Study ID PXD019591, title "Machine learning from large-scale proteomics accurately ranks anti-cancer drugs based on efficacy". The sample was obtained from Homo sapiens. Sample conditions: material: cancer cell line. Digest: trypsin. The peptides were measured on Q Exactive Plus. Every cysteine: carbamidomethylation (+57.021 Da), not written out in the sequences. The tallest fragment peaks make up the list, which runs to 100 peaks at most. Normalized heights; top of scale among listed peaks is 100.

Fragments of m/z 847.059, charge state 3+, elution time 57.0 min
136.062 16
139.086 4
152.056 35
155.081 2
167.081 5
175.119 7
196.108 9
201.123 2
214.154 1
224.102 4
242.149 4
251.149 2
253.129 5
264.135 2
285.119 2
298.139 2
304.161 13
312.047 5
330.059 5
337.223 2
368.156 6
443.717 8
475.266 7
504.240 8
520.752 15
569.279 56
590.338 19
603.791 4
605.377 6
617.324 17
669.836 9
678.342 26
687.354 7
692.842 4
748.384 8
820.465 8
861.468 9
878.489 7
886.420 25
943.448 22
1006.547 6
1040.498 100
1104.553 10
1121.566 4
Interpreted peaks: 175.119 is y1+, 304.161 is y2+, 504.240 is y4+, 617.324 is y5+, 886.420 is y8+, 443.717 is y8++, 943.448 is y9+, 1040.498 is y10+, 520.752 is y10++, 569.279 is y11++, 242.149 is b2+, 605.377 is b5+, 878.489 is b7+, 1006.547 is b8+, 1121.566 is b9+, 603.791 is y12-H3PO4++, 337.223 is b3-H2O+, 475.266 is b4-NH3+, 748.384 is b6-NH3+, 861.468 is b7-NH3+, 1104.553 is b9-NH3+, 214.154 is a2+, 155.081 is internal PG, 251.149 is internal LH
Ranked matches: {"QLLHLCLQDGGS(ph)PPGPGDLAEER": "almost certain"}
Formula: C104H168N31O39PS
Monoisotopic mass: 2538.1574 Da
Explained intensity: 66%
Bonds covered: 13 of 22
From protein: Signal-induced proliferation-associated protein 1 (SIPA1, Q96FS4)
Protein positions: 806-828
Observed mass: 2538.155 Da